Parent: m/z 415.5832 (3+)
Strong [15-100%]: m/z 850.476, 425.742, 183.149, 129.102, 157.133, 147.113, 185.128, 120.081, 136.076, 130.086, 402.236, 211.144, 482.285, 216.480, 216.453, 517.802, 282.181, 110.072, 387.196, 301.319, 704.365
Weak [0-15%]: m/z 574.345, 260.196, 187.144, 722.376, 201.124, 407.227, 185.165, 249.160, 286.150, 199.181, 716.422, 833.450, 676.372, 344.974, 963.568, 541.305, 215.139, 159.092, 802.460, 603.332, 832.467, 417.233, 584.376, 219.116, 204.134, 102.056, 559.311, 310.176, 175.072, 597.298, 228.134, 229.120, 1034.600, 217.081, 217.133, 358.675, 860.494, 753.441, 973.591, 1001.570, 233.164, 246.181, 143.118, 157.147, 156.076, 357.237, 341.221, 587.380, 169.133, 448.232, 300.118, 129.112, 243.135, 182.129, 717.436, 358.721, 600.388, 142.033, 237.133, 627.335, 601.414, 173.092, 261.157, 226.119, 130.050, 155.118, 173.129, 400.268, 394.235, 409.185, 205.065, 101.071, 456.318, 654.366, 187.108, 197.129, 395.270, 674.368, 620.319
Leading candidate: PLALPVRTSYK [high]
Modifications: none
Chemical formula: C58H97N15O15
Monoisotopic mass: 1243.7289 Da
Precursor mass error: -0.9 ppm
Matched intensity: 57%
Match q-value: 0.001
Fragment assignments: y(1)-H2O 129.10, immonium R 129.11, y(1)-NH3 130.09, immonium Y 136.08, y(1) 147.11, int LA-CO 157.13, int PV-CO 169.13, a(2) 183.15, int LA 185.13, int PV 197.13, b(2) 211.14, b(3) 282.18, y(2) 310.18, b(4) 395.27, y(7)-NH3++ 417.23, y(7)++ 425.74, y(8)++ 482.29, y(9)++ 517.80, b(10)-NH3++ 541.31, y(10)++ 574.35, y(7)-H2O 832.47, y(7)-NH3 833.45, y(7) 850.48, y(8) 963.57, y(9) 1034.60

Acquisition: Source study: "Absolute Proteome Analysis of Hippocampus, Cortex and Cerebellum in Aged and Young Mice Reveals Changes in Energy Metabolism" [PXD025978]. Biological source: Mus musculus. Sample conditions: strain: C57BL/10J; extract: SDS lysate, MED FASP LysC and trypsin digest. For digestion, trypsin was used. Recorded with HCD fragmentation (instrument: Q Exactive HF).